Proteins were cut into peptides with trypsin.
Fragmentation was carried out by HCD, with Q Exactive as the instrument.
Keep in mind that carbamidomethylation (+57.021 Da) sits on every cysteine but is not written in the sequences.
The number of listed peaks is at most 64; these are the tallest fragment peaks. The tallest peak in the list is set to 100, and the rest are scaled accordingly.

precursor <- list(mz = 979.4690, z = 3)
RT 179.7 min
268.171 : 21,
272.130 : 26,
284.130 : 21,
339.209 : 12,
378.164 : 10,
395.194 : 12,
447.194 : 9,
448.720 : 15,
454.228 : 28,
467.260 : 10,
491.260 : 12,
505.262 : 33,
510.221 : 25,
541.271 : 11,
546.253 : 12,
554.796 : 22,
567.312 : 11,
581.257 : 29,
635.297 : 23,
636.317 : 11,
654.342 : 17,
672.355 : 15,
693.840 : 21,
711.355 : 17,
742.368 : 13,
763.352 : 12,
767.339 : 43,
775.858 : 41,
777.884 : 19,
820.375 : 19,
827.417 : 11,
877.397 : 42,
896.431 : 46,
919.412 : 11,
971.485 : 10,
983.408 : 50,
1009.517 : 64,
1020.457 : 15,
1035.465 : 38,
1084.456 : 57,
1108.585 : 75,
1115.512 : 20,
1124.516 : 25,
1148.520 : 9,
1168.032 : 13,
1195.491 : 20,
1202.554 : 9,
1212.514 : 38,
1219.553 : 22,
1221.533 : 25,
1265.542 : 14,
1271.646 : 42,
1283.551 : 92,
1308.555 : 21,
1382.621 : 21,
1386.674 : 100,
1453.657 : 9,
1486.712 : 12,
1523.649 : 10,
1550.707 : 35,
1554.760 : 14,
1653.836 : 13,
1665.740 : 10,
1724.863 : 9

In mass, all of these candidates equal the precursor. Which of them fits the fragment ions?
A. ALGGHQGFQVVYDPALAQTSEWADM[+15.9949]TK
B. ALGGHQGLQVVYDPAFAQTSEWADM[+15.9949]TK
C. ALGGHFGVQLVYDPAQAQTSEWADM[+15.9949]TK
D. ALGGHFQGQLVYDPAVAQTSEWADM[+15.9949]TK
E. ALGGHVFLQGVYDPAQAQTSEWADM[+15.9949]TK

Which one? D, ALGGHFQGQLVYDPAVAQTSEWADM[+15.9949]TK.

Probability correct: 99%
Peak annotations: 1386.674 is b13 | 1283.551 is y11 | 1108.585 is b11 | 1009.517 is b10 | 1084.456 is y9 | 983.408 is y8 | 896.431 is b9 | 767.339 is y6 | 1271.646 is b12 | 775.858 is y14^2 | 1212.514 is y10 | 1550.707 is y14 | 505.262 is b10^2 | 581.257 is y5 | 510.221 is y4 | 1219.553 is y11-CH4SO | 554.796 is b11^2 | 693.840 is b13^2 | 1382.621 is y12 | 1195.491 is y10-NH3 | 777.884 is b15^2 | 711.355 is b7 | 448.720 is b9^2 | 1020.457 is y9-CH4SO | 1554.760 is b15 | 1265.542 is y11-H2O | 742.368 is b14^2 | 1653.836 is b16 | 1486.712 is y14-CH4SO | 395.194 is y3 | 827.417 is b16^2 | 919.412 is y8-CH4SO | 1665.740 is y15 | 467.260 is internal-PAVAQ | 378.164 is y3-NH3 | 1148.520 is y10-CH4SO | 1453.657 is y13 | 1724.863 is b17